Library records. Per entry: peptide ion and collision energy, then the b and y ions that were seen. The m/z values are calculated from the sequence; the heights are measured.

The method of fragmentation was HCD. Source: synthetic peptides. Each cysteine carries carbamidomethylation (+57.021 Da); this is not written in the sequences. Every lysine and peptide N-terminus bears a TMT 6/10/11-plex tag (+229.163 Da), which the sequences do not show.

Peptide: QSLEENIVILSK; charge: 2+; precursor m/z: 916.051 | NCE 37
358.229 73 b1
376.276 65 y1
445.261 49 b2
463.308 64 y2
558.345 35 b3
576.392 82 y3
687.387 50 b4
689.476 60 y4
788.544 36 y5
816.430 48 b5
901.628 16 y6
930.473 100 b6
1043.557 68 b7
1142.625 78 b8
1144.714 17 y8
1255.710 52 b9
1273.756 18 y9
1368.794 17 b10
1473.873 18 y11

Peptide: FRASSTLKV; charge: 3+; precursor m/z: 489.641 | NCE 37
118.086 8 y1
267.173 38 b2(2+)
302.692 8 b3(2+)
346.208 10 b4(2+)
377.239 10 b1
389.724 10 b5(2+)
440.248 18 b6(2+)
475.344 100 y2
496.790 15 b7(2+)
533.340 3 b2
545.843 3 y8(2+)
588.428 36 y3
689.476 15 y4
776.508 8 y5
879.489 5 b6
934.577 5 y7
992.573 10 b7

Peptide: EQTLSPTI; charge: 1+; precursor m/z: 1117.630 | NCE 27
330.202 3 y3
359.213 6 b1
487.271 10 b2
588.319 21 b3
701.403 51 b4
759.425 3 y7
788.435 100 b5
986.536 10 b7

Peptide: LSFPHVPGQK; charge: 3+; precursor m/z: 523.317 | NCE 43
329.708 5 y4(2+)
343.254 4 b1
376.276 13 y1
406.237 6 b5(2+)
430.286 20 b2
504.334 6 y2
561.356 21 y3
577.355 100 b3
658.409 41 y4
674.407 6 b4
757.477 1 y5
811.466 5 b5

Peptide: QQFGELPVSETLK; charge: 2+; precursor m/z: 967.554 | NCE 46
358.229 100 b1
376.276 39 y1
486.287 55 b2
489.360 13 y2
590.407 8 y3
633.356 18 b3
690.377 26 b4
719.450 2 y4
806.482 4 y5
819.420 35 b5
932.504 6 b6
1002.603 2 y7

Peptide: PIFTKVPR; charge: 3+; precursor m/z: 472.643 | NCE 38
175.119 46 y1
272.172 36 y2
327.223 2 b1
364.753 5 y4(2+)
371.240 8 y3
415.276 8 y5(2+)
440.307 35 b2
488.811 21 y6(2+)
523.344 100 b5(2+)
545.353 12 y7(2+)
572.878 43 b6(2+)
587.375 10 b3
688.423 4 b4
728.498 3 y4
829.546 5 y5
976.614 10 y6
1089.698 5 y7